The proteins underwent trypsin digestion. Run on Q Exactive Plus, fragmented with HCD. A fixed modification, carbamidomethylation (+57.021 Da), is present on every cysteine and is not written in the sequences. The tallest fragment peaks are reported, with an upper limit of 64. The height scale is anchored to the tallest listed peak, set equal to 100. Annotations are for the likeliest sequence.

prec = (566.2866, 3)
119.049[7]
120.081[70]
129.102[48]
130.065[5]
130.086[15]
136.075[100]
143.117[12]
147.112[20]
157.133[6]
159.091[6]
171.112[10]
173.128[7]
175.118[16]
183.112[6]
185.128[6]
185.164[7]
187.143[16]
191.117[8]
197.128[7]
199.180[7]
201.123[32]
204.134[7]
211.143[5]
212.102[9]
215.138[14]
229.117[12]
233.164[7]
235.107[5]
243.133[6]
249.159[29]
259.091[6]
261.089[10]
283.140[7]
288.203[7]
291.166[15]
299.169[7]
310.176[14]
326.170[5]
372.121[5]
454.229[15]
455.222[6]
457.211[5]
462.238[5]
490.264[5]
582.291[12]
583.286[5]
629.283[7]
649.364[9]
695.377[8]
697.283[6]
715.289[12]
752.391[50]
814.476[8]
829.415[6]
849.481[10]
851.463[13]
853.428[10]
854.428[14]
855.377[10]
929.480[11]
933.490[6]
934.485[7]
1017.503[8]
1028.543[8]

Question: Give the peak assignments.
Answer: 147.112: y1 +K; 204.134: y2 +G; 291.166: y3 +S; 454.229: y4 +Y; 582.291: y5 +Q; 695.377: y6 +L; 752.391: y7 +G; 851.463: y8 +V; 259.091: b2 +EE; 129.102: y1-18; 130.086: y1-17; 283.140: y5-17(2+); 372.121: b3-18; 715.289: b6-18; 299.169: internal GLQ; 462.238: internal GLQY; 136.075: Imm-Y

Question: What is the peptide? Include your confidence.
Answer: EEMELTLVGLQYSGK
Conf.: 99%

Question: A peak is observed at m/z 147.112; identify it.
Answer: The identity of the m/z 147.112 peak is y1: the last residue (K), charge 1+.

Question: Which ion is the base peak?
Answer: It is Imm-Y at m/z 136.075: the immonium ion of tyrosine.

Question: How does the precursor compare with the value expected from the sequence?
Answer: The error is -0.6 ppm, given a calculated m/z of 566.2869.

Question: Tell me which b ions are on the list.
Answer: b2.